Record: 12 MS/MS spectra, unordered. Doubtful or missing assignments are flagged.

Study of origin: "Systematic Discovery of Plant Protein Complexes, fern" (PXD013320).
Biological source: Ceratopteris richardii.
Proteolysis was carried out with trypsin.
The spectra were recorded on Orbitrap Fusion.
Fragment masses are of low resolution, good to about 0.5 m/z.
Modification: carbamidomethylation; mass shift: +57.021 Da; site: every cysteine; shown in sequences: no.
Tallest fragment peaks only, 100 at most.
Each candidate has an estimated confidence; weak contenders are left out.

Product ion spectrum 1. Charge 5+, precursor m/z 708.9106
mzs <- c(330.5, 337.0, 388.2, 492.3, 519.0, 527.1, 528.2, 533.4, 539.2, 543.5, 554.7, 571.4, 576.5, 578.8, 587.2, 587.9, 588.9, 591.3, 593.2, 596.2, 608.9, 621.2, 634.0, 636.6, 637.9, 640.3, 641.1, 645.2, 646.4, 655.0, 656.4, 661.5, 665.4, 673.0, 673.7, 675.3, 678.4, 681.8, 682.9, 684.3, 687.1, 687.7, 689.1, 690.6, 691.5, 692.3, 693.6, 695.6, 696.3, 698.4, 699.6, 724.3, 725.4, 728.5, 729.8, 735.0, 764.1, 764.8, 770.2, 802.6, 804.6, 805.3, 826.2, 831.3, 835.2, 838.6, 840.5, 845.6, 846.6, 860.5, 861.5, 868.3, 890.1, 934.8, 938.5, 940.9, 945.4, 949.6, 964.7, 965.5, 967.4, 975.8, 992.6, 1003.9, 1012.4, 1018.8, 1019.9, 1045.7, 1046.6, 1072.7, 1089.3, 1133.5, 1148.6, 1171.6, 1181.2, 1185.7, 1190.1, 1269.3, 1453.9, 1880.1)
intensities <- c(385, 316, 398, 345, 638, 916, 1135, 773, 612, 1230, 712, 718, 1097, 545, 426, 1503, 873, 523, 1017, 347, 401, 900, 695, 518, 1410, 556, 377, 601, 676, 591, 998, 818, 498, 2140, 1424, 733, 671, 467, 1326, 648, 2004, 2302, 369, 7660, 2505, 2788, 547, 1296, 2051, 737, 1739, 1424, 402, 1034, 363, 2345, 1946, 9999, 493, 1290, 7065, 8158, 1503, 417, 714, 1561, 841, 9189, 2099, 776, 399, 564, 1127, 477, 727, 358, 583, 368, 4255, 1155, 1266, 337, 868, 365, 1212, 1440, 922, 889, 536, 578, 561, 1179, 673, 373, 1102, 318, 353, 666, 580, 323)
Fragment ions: no assignments
Shortlist: unassigned

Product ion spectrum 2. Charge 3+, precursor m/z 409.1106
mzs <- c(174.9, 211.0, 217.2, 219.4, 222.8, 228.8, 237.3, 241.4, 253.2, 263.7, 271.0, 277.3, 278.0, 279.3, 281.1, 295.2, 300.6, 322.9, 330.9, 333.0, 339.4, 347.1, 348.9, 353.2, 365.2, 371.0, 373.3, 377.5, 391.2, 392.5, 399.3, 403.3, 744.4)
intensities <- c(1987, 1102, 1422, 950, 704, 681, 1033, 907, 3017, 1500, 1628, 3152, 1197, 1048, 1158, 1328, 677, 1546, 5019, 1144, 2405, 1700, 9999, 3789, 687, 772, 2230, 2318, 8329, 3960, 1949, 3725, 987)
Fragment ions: no assignments
Shortlist: not identified

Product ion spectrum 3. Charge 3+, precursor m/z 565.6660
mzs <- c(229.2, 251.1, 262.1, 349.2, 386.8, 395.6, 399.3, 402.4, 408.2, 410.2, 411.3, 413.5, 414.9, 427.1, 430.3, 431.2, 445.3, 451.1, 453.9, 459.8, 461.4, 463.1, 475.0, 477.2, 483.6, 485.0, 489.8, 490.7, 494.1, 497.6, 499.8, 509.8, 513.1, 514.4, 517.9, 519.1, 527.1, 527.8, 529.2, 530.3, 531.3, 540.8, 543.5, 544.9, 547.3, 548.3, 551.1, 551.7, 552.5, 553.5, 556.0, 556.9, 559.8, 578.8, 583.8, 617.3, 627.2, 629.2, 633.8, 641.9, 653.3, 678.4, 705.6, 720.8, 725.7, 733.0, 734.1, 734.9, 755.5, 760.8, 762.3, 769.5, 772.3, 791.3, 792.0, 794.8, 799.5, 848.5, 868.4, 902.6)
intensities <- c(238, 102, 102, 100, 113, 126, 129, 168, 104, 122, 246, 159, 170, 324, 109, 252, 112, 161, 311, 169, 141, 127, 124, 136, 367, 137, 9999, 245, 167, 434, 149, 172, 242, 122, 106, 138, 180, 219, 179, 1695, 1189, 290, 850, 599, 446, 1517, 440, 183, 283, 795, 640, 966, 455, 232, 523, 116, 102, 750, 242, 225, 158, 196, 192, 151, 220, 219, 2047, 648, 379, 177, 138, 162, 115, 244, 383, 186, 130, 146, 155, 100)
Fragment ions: no assignments
Shortlist: none found

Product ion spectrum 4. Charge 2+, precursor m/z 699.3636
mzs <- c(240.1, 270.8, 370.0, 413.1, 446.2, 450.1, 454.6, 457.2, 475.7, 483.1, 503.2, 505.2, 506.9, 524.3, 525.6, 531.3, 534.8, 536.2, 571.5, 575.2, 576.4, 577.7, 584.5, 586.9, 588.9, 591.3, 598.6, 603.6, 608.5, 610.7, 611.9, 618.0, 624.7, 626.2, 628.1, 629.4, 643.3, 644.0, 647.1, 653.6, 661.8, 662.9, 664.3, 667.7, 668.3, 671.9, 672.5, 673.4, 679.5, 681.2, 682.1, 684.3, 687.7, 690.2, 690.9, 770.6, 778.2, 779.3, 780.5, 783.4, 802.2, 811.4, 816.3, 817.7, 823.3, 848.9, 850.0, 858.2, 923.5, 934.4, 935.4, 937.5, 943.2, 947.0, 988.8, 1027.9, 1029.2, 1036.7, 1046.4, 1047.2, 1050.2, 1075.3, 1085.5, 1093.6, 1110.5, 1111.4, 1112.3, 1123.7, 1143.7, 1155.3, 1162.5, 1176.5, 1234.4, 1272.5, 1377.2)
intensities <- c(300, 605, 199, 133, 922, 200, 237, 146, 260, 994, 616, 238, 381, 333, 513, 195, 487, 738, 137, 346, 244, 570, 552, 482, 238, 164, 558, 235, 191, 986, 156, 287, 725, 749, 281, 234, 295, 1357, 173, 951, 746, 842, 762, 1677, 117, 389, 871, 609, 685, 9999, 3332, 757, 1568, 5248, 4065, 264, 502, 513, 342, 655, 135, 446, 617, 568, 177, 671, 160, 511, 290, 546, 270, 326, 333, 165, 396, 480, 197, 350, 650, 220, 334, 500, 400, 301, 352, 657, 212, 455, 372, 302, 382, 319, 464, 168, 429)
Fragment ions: no assignments
Shortlist: unknown

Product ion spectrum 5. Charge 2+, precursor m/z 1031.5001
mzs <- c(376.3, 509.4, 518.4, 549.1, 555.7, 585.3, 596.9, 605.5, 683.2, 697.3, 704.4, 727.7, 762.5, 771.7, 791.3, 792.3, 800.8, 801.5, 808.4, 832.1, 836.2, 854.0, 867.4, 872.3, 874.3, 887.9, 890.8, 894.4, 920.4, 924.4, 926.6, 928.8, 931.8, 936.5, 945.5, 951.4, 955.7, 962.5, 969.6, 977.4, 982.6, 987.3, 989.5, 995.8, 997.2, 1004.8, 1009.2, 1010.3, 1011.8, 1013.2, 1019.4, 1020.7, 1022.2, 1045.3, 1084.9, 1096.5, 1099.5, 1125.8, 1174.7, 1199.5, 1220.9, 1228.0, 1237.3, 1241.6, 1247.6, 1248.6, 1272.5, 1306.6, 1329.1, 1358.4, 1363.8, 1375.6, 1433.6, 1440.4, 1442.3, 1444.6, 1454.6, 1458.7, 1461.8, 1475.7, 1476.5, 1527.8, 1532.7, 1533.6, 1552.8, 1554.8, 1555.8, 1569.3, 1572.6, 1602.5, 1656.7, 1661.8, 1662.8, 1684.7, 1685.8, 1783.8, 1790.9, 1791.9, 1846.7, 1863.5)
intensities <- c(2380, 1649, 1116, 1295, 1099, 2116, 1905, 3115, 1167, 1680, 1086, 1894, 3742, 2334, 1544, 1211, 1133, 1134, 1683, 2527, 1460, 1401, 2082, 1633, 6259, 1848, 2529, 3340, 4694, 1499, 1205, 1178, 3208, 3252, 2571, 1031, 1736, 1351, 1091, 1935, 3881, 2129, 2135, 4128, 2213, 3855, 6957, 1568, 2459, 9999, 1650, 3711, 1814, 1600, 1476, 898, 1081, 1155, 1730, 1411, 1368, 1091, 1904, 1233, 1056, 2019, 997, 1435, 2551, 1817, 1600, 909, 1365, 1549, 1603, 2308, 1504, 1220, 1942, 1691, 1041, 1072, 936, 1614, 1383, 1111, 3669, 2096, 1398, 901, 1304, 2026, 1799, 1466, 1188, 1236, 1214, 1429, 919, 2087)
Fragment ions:
920.4  y8
931.8  y17^2+
605.5  y5
1661.8  y15
1248.6  y11
887.9  y16^2+
1662.8  y15 isotope
1475.7  y13
1019.4  y9
791.3  y7
1572.6  b15
1458.7  y13-NH3
1554.8  b15-H2O
704.4  y6
1532.7  y14
Shortlist:
#1 ISSIEGNLNDVESVDLSDR (firm, 99%)
Calculated mass: 2060.9862 Da
Matched intensity: 15%
Residues the ladder does not order: I1-S2, N7-L8, N9-D10, L16-R19

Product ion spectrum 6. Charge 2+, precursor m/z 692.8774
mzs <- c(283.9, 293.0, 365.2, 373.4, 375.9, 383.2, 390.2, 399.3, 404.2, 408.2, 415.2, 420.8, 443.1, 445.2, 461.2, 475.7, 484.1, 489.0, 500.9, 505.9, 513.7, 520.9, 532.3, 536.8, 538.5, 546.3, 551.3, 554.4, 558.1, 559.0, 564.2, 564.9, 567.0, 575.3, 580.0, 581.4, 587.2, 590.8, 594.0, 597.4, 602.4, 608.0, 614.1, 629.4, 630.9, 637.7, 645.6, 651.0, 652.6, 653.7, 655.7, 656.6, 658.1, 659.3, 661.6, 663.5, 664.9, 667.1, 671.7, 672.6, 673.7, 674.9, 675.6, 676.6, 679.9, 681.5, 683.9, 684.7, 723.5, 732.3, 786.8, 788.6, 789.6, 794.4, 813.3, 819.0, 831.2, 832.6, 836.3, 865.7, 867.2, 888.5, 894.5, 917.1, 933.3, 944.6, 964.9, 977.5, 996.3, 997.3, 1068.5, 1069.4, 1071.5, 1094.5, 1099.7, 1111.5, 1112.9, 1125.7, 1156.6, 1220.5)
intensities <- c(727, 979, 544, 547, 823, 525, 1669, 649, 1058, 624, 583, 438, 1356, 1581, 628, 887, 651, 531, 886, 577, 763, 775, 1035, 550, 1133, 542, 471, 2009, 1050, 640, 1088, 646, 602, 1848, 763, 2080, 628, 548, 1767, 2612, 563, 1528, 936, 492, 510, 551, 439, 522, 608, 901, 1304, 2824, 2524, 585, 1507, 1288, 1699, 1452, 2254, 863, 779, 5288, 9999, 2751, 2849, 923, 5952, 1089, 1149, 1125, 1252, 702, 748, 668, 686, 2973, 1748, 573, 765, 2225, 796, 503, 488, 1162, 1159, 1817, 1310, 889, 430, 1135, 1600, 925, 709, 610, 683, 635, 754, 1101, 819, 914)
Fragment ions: no assignments
Shortlist: unknown

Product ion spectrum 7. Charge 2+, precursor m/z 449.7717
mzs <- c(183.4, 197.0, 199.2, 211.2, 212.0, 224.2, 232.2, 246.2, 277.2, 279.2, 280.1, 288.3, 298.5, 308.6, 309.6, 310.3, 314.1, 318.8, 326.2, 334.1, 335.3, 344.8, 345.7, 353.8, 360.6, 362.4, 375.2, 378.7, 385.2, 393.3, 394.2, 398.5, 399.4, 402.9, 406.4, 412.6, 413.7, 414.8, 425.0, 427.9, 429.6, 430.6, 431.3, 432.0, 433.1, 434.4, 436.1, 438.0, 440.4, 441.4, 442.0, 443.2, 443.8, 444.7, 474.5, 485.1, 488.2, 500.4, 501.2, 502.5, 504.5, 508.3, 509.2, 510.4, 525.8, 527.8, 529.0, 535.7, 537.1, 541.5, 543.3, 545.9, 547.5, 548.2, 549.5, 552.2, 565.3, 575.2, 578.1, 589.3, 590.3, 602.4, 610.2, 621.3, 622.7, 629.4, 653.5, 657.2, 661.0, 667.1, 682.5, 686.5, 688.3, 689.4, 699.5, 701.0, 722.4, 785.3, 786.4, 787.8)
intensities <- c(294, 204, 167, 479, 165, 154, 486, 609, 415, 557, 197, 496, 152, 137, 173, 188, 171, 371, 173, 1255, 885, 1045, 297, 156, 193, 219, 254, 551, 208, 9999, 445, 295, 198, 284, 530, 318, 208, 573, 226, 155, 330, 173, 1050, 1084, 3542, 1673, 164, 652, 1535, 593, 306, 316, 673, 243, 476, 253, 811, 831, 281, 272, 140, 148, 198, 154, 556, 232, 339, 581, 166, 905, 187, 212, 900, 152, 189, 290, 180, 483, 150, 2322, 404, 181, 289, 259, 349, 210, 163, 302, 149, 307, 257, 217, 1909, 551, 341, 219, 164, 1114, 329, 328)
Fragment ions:
393.3  y7^2+ or b4-H2O
589.3  y5
688.3  y6
785.3  y7
344.8  y6^2+
488.2  y4
246.2  y2
689.4  y6 isotope
211.2  b2
590.3  y5 isotope
786.4  y7 isotope
375.2  y3
Shortlist:
#1 IPVTLEAR (good, 85%)
Calculated mass: 897.5284 Da
Matched intensity: 36%
Residues the ladder does not order: A7-R8

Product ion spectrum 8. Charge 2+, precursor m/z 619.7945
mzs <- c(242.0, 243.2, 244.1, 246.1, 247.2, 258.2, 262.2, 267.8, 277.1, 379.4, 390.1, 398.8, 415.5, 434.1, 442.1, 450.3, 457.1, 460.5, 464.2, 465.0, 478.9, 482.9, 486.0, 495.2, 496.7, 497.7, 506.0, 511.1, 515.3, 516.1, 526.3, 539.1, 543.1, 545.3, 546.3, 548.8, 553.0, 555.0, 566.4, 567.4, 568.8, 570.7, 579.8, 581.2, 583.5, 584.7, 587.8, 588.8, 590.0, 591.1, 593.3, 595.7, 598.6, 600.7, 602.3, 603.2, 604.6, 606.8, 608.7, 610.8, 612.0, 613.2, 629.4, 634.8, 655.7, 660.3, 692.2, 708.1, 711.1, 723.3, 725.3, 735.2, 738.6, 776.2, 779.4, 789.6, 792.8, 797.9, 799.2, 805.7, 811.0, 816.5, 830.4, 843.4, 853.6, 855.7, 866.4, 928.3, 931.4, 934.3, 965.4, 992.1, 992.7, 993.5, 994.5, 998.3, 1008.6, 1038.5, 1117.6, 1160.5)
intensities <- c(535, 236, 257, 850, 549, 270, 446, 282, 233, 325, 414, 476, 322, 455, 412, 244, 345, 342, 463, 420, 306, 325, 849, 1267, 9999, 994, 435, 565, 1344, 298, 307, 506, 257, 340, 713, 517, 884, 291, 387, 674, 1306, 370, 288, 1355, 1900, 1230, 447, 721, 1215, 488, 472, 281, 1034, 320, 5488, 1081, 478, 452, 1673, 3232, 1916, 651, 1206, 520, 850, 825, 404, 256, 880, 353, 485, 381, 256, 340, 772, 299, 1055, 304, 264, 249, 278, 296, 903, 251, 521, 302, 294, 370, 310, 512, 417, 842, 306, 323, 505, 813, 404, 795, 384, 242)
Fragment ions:
496.7  y9^2+
610.8  parent-H2O^2+
515.3  b5
629.4  b6
830.4  b8
262.2  y2
992.7  y9
Shortlist:
#1 FVPGNNNSFDK (speculative, 30%)

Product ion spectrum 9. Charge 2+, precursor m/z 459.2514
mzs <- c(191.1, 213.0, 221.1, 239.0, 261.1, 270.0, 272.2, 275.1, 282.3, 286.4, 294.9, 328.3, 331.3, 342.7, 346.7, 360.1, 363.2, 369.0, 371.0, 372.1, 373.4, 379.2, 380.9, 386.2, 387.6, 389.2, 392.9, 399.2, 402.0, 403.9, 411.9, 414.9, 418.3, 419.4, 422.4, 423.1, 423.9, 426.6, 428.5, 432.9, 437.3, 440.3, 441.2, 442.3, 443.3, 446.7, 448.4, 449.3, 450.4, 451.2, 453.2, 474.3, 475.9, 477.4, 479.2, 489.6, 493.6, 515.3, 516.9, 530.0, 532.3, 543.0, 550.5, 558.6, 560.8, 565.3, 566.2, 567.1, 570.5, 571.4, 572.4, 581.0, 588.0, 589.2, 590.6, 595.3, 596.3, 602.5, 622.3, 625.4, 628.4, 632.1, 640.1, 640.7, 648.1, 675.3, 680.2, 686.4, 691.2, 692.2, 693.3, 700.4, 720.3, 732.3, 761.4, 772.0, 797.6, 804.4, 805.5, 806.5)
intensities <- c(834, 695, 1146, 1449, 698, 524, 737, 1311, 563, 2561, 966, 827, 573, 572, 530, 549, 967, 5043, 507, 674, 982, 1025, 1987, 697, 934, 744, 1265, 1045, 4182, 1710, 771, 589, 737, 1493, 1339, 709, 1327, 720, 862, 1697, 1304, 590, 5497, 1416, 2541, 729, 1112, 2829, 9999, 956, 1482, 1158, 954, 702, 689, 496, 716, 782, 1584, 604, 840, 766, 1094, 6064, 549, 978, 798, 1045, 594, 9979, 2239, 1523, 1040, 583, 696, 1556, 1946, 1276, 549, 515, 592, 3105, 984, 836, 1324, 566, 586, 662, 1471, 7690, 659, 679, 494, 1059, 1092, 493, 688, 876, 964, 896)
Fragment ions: no assignments
Shortlist: not identified

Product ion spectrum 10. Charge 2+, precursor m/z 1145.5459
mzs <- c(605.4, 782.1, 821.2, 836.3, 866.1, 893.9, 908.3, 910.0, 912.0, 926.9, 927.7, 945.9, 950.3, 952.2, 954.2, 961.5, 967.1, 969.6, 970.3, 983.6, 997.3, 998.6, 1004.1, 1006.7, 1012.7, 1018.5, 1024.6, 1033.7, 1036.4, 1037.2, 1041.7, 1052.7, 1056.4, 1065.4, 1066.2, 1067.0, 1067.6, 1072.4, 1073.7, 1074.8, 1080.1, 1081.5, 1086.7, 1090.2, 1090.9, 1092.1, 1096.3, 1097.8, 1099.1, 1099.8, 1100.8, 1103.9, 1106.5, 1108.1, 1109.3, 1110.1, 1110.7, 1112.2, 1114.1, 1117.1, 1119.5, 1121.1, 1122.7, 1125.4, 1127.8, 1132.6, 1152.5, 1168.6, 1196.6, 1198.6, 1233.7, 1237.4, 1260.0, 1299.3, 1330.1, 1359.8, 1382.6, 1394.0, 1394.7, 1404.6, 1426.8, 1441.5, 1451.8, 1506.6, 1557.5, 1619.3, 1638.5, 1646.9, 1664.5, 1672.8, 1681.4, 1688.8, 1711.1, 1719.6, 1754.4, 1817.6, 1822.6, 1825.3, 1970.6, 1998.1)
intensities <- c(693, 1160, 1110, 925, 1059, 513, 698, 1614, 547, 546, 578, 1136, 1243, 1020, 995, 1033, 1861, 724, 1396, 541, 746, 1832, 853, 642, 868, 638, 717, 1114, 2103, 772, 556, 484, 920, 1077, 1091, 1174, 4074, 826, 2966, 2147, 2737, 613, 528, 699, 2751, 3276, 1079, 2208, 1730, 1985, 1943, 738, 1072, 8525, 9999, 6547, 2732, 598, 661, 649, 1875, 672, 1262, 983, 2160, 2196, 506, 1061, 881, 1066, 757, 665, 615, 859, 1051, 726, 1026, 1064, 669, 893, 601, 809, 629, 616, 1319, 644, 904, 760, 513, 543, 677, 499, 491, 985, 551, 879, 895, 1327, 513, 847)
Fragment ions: no assignments
Shortlist: unidentified

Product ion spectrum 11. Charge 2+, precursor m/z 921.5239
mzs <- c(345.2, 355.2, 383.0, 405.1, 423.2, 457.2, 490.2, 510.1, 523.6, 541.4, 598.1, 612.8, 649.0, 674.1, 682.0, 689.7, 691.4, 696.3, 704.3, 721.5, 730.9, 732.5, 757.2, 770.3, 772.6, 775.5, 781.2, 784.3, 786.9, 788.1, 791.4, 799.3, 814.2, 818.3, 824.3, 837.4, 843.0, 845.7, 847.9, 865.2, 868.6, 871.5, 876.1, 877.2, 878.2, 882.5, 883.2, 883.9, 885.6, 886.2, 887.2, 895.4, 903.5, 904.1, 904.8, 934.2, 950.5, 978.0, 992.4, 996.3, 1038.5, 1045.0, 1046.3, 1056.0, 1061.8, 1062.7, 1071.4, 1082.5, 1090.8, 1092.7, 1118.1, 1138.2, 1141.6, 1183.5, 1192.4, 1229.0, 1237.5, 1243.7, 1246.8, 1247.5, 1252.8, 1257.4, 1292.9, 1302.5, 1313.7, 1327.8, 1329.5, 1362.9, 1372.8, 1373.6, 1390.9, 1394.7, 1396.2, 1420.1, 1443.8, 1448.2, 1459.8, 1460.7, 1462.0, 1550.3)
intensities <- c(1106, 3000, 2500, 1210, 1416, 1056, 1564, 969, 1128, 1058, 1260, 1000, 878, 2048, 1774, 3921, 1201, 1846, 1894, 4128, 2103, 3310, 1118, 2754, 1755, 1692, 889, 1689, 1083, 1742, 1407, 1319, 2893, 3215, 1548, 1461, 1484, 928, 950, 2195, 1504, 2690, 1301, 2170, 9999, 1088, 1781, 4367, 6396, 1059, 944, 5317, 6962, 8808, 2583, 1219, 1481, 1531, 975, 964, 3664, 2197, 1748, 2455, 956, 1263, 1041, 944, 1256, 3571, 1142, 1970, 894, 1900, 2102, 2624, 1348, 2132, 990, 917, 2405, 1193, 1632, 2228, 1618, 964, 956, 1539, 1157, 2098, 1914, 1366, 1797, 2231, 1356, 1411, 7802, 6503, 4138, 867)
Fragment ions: no assignments
Shortlist: no peptide assigned

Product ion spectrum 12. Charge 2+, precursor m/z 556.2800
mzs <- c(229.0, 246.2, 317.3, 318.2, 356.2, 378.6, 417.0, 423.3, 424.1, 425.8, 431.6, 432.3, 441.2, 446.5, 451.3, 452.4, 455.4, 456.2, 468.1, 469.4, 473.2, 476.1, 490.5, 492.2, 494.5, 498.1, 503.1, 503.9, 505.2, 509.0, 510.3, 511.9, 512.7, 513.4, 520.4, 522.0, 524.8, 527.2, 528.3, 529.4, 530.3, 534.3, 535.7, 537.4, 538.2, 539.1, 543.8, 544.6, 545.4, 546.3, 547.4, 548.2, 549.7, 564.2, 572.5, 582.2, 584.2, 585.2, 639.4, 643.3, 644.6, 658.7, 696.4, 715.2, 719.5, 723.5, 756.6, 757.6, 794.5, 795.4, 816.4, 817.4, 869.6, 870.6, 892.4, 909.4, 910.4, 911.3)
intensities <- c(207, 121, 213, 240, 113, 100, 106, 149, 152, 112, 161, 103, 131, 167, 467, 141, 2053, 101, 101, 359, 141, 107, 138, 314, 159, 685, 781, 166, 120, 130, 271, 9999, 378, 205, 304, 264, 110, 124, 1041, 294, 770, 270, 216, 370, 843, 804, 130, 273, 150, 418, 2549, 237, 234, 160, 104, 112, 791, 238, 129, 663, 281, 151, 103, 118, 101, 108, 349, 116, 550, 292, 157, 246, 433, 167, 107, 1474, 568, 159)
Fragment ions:
547.4  parent-H2O^2+
455.4  y7^2+
909.4  y7
530.3  b5
910.4  y7 isotope
451.3  y3-NH3
317.3  b3
452.4  y3-NH3 isotope
Shortlist:
#1 MANVNNRHR (fair, 75%)